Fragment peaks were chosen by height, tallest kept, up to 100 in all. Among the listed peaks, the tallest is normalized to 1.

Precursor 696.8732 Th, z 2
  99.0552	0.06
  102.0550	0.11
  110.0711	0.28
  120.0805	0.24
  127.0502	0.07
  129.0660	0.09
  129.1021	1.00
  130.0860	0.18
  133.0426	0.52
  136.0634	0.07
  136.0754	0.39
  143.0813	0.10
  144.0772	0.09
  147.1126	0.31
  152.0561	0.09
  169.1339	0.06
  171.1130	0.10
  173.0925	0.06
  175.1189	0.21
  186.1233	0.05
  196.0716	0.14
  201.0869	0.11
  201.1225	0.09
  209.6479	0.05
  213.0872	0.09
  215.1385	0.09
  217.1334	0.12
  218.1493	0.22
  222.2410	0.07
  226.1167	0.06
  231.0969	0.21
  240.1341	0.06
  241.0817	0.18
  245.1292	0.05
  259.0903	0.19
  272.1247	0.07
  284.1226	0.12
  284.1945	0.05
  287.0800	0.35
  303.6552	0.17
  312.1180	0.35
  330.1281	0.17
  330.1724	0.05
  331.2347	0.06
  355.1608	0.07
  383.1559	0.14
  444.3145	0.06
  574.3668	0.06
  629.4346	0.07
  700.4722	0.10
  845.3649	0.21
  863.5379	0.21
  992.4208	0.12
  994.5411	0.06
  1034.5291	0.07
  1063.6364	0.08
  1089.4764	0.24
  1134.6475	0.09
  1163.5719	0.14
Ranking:
#1 EEAAEYAK[Carbamidomethyl]LLAK, probability 90%
Calculated monoisotopic mass: 1391.7296 Da; Error: +1.6 ppm; Bond coverage: 9 of 11; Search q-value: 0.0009; Residues the ladder does not order: A4-E5
Ion assignments: y1 (147.1126); y2 (218.1493); y3 (331.2347); y4 (444.3145); y5 (629.4346); y6 (700.4722); y7 (863.5379); y10 (1134.6475); b2 (259.0903); b3 (330.1281); y1-H2O (129.1021); y1-NH3 (130.0860); y2-NH3 (201.1225); b2-H2O (241.0817); b3-H2O (312.1180); b4-H2O (383.1559); a1 (102.0550); a2 (231.0969); EAA internal (272.1247); immonium Y (136.0754)

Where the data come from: The study covers Caenorhabditis elegans and Homo sapiens. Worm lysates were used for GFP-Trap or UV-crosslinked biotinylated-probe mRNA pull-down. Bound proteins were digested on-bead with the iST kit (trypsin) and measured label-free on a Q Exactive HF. Proteolysis was carried out with trypsin. Mass spectrometer: Q Exactive HF. Fragmentation method: HCD.